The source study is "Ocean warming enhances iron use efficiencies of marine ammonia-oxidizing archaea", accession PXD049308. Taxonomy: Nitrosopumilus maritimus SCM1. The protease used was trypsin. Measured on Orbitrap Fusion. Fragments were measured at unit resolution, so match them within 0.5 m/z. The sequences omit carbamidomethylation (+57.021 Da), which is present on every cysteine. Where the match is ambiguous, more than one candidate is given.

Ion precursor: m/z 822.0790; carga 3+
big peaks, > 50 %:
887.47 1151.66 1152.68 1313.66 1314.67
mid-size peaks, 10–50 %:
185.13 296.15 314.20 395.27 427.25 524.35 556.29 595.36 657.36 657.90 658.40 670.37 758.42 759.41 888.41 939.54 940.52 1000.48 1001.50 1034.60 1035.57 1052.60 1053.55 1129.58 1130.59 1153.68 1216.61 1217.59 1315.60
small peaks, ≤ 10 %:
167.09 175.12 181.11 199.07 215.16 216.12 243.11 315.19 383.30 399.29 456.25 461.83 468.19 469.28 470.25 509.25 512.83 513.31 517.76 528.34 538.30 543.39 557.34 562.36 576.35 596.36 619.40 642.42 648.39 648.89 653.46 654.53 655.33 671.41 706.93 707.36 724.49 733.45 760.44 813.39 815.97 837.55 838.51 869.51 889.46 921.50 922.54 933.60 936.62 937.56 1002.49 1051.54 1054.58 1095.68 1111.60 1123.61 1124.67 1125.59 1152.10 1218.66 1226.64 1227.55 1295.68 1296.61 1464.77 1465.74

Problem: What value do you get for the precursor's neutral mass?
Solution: 2463.215 Da, obtained as 3 × (m/z − 1.00728).

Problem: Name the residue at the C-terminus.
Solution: The residue is arginine (R).

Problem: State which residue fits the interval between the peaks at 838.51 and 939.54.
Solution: With a residue mass of 101.05, threonine (T) matches the gap of 101.03.

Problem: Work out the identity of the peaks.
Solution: y1 175.12 | y3 395.27 | y4 524.35 | y5 595.36 | y6 758.42 | y7 887.47 | y8 1000.48 | y9 1129.58 | y10 1216.61 | y11 1313.66 | y11(2+) 657.36 | y12(2+) 706.93 | b2 216.12 | b6 670.37 | b8 838.51 | b9 939.54 | b10 1052.60 | b11 1151.66 | b11(2+) 576.35 | b14 1464.77 | y7-18 869.51 | y9-18 1111.60 | y11-18 1295.68 | b6-17 653.46 | b9-18 921.50 | b10-18 1034.60 | a6 642.42 | y5 M+1 596.36 | b6-17 M+1 654.53 | b6 M+1 671.41 | y6 M+1 759.41 | y7 M+1 888.41 | y8 M+1 1001.50 | b10 M+1 1053.55 | y9 M+1 1130.59 | y10 M+1 1217.59 | y11 M+1 1314.67 | b14 M+1 1465.74

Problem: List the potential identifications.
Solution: {"SQGFIHPATLVPSELEYAEGYR": "99%"}

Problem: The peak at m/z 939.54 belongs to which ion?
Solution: m/z 939.54 corresponds to b9, i.e. the first 9 residues (SQGFIHPAT), charge 1+.

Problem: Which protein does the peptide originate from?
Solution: Fructose-1,6-bisphosphate aldolase/phosphatase (fbp, A9A3J9), residues 330 to 351.

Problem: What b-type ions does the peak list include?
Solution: b2, b6, b8, b9, b10, b11 and b14.

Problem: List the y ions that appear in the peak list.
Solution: y1, y3, y4, y5, y6, y7, y8, y9, y10, y11 and y12.